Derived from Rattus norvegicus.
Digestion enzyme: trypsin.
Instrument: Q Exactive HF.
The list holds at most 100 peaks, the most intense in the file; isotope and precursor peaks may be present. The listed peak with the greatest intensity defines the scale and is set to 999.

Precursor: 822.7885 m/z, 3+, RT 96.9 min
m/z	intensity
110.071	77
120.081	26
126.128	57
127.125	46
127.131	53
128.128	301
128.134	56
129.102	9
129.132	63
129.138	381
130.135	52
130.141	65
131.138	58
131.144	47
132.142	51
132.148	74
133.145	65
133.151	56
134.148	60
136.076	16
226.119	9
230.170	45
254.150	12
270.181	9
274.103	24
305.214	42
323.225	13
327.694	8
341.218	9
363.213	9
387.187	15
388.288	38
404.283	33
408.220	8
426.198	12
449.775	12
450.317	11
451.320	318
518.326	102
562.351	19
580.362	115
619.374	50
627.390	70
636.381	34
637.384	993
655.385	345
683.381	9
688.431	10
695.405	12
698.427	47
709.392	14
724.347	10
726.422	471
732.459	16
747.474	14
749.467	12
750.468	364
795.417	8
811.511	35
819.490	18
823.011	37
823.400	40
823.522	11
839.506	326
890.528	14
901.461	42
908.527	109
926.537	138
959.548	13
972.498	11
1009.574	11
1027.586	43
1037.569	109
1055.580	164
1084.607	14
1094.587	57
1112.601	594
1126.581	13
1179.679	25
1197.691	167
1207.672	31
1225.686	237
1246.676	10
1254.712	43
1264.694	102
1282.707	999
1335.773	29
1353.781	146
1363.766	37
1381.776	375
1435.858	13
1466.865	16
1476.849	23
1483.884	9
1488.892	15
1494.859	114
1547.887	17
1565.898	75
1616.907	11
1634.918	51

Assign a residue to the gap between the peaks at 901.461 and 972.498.
Difference 71.037, in line with alanine (A) (residue mass 71.037).

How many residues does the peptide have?
Length: 18 residues.

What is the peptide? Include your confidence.
1. (tmtpro)-VNHALSEGLGVIAC(triox)IGEK(tmtpro): 0.90

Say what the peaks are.
immonium H = 110.071; reporter = 126.128; reporter = 127.125; reporter = 127.131; reporter = 128.128; reporter = 128.134; reporter = 129.132; reporter = 129.138; reporter = 130.135; reporter = 130.141; reporter = 131.138; reporter = 131.144; reporter = 132.142; reporter = 132.148; reporter = 133.145; reporter = 133.151; reporter = 134.148; internal LGV = 270.181; internal SEG = 274.103; whole tag = 305.214; internal GVIA = 341.218; internal LSEG = 387.187; b1 = 404.283; y1 = 451.320; b2 = 518.326; y2-H2O = 562.351; y2 = 580.362; y3-H2O = 619.374; a3 = 627.390; y3 = 637.384; b3 = 655.385; a4 = 698.427; b4-NH3 = 709.392; b4 = 726.422; y4-H2O = 732.459; y4 = 750.468; a5 = 811.511; b5 = 839.506; y5 = 901.461; b6-H2O = 908.527; b6 = 926.537; y6 = 972.498; a7 = 1027.586; b7-H2O = 1037.569; b7 = 1055.580; a8 = 1084.607; b8-H2O = 1094.587; b8 = 1112.601; a9 = 1197.691; b9-H2O = 1207.672; b9 = 1225.686; a10 = 1254.712; b10-H2O = 1264.694; b10 = 1282.707; a11 = 1353.781; b11-H2O = 1363.766; b11 = 1381.776; a12 = 1466.865; b12-H2O = 1476.849; b12 = 1494.859; b13-H2O = 1547.887; b13 = 1565.898

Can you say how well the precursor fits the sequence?
The calculated m/z equals 822.7888; accordingly, the error equals -0.3 ppm.

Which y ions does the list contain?
y1, y2, y3, y4, y5 and y6.

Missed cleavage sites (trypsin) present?
No, none.